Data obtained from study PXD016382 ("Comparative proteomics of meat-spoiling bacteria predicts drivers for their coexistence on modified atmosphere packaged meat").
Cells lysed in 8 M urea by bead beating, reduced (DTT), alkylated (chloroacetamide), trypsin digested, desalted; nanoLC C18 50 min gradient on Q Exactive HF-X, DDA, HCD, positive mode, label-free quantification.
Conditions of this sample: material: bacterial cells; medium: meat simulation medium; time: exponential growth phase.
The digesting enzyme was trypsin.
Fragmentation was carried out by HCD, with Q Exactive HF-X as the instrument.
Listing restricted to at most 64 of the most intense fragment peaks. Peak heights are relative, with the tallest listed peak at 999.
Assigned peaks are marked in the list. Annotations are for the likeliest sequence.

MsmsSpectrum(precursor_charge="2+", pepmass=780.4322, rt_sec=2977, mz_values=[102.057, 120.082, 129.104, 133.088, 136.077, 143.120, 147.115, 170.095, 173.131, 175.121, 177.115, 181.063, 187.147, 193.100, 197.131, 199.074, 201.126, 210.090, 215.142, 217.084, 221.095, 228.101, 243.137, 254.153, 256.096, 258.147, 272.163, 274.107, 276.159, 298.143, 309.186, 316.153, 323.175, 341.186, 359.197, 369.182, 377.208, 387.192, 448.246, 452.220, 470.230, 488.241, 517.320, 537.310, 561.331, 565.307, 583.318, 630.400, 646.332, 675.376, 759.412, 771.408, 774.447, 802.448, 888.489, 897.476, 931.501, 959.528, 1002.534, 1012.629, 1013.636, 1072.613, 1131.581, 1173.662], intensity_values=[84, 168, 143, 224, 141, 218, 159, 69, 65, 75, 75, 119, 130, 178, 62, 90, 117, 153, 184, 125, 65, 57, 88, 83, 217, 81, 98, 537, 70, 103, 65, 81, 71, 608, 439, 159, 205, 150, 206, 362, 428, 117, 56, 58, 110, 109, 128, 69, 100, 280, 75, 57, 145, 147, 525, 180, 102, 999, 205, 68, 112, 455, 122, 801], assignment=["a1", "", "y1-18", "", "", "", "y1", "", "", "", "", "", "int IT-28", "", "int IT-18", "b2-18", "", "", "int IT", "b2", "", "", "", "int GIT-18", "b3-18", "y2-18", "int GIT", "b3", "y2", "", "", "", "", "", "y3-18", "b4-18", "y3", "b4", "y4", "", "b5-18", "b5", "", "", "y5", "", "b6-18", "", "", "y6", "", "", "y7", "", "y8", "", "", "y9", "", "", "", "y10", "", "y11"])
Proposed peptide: ESGITLANVNLATEK 0.99
PTMs: none
Precursor mass error: +19.0 ppm
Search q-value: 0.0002
Protein match: Copper-exporting P-type ATPase (RAK27_10975, A0AAW9K6Z7)
Organism: Carnobacterium maltaromaticum
Order taken from the database: E1-S2